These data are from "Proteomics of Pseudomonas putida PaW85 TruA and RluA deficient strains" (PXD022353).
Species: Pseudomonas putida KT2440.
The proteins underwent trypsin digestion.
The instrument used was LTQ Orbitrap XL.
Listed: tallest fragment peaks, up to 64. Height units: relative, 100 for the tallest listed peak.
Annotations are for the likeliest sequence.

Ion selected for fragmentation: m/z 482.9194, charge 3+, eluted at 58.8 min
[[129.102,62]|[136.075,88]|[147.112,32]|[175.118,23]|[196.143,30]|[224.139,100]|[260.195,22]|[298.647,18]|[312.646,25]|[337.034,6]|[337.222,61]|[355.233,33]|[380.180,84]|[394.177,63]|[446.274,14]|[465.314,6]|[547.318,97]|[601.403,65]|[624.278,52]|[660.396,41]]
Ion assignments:
* 136.075 = imm. Y
* 175.118 = y1
* 312.646 = b6++
* 394.177 = b7++
* 446.274 = y4
* 547.318 = y5
* 624.278 = b6
* 660.396 = y6
Possible sequences:
#1 GTGRDHYLTAVTR, strong, 90%
Formula: C61H99N21O20
Error: -0.8 ppm
Share of listed intensity explained: 44%
Backbone bonds with an ion: 5 of 12
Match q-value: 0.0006
Neutral mass: 1445.736 Da
Order taken from the database: G1-H6, A10-T12